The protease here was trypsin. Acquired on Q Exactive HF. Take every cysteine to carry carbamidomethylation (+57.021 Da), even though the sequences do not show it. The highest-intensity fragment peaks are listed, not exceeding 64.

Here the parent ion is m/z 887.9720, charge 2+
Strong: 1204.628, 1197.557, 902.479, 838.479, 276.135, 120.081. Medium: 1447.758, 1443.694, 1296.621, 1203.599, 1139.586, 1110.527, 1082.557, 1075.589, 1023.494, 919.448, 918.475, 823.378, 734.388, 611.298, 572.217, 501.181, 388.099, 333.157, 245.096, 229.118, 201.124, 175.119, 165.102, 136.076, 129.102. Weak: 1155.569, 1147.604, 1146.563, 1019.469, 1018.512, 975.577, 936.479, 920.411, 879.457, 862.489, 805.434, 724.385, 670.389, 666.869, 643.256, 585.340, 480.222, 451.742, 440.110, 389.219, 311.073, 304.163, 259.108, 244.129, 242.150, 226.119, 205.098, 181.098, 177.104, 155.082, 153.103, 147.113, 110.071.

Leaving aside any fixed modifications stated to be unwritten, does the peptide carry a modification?
No, nothing to report.

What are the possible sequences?
DLVDKGGDIFLDQLAR
Reliability: very high

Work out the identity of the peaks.
120.08 -> imm F; 175.12 -> y(1); 201.12 -> a(2); 229.12 -> b(2); 611.30 -> b(6)-17; 666.87 -> y(12)(2+); 724.39 -> y(13)(2+); 862.49 -> y(7); 879.46 -> precursor-17(2+); 975.58 -> y(8); 1147.60 -> y(10); 1204.63 -> y(11); 1447.76 -> y(13)

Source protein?
E3 ubiquitin-protein ligase HECTD1 (HECTD1, Q9ULT8), residues 602 to 617.

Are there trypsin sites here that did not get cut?
1, namely after K5.

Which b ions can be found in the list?
b2.

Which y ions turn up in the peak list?
y1, y7, y8, y10, y11, y12 and y13.